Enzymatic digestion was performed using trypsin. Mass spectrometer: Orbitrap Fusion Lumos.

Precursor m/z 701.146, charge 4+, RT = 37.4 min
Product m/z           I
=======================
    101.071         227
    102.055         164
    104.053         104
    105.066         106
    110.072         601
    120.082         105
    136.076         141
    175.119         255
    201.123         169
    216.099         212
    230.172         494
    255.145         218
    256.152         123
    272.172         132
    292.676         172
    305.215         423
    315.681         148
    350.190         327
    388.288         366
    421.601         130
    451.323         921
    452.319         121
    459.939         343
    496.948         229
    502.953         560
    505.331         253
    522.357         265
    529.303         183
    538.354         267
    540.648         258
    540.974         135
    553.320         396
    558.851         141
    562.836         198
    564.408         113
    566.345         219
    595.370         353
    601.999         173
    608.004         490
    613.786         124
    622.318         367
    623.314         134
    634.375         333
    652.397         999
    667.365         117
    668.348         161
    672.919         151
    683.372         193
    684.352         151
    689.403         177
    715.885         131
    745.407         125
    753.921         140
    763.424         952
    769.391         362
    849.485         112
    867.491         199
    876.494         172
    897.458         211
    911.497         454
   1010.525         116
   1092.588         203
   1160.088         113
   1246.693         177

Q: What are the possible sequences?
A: (tmtpro)-SHTSLK(tmtpro)DELSDISQGGSK(tmtpro), probability 0.99

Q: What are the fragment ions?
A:
451.323	y1
538.354	y2
595.370	y3
652.397	y4
867.491	y6
529.303	b2
315.681	b3(2+)
421.601	b6(3+)
689.403	b7(2+)
459.939	b7(3+)
753.921	b8(2+)
502.953	b8(3+)
540.648	b9(3+)
911.497	b11(2+)
608.004	b11(3+)
763.424	y5-NH3
849.485	y6-H2O
256.152	b2-H2O(2+)
350.190	b4-H2O(2+)
745.407	b8-NH3(2+)
201.123	internal SL
216.099	internal SQ
101.071	immonium Q
102.055	immonium E
110.072	immonium H
305.215	tag ion
Probably co-isolated: (tmtpro)-TVEELTDLQTDHQLR (3+), giving y1 175.119, b2 505.331, y4 553.320, b3 634.375, y5 668.348, y7 897.458